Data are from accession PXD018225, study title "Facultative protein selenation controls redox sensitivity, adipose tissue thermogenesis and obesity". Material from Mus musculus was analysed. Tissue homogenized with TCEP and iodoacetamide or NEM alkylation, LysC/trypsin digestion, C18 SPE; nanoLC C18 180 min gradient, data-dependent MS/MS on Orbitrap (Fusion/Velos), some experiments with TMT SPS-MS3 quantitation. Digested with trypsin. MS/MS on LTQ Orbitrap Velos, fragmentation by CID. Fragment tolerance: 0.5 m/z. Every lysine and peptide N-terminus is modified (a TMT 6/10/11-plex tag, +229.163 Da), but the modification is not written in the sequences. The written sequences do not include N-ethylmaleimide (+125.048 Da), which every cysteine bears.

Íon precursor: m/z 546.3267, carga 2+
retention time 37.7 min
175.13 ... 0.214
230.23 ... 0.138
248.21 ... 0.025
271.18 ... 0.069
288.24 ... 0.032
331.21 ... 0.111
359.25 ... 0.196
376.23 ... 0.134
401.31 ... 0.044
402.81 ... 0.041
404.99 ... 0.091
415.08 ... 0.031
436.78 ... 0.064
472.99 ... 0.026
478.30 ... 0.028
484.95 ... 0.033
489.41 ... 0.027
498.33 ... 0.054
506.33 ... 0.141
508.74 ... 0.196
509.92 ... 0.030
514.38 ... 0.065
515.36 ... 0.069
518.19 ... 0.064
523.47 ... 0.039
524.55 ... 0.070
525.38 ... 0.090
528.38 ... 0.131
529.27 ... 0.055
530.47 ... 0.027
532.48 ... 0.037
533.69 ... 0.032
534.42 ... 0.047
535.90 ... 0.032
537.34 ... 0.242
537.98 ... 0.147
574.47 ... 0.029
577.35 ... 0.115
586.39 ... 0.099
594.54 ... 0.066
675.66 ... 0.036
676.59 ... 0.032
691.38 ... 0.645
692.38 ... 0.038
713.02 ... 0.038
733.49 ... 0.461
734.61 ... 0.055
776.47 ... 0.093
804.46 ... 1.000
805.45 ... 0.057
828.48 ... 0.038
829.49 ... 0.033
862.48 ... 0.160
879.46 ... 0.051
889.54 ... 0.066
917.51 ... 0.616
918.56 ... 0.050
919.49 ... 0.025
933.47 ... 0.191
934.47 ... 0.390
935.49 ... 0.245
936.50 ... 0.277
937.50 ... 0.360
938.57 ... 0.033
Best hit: EFANLIR (prob. 99%)
Mass error: +4.6 ppm | Matched intensity: 55% | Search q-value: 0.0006 | From protein: Transmembrane and coiled-coil domain protein 3 (Tmcc3, Q8R310) | Position in protein: 205-211 | Species: Mus musculus
Ions assigned: 175.13: y1, 271.18: y2-NH3, 288.24: y2, 331.21: a1, 359.25: b1, 401.31: y3, 478.30: a2, 498.33: y4-NH3, 506.33: b2, 515.36: y4, 537.34: precursor-H2O^2, 577.35: b3, 586.39: y5, 691.38: b4, 692.38: b4 isotope, 733.49: y6, 734.61: y6 isotope, 776.47: a5, 804.46: b5, 805.45: b5 isotope, 889.54: a6, 917.51: b6, 918.56: b6 isotope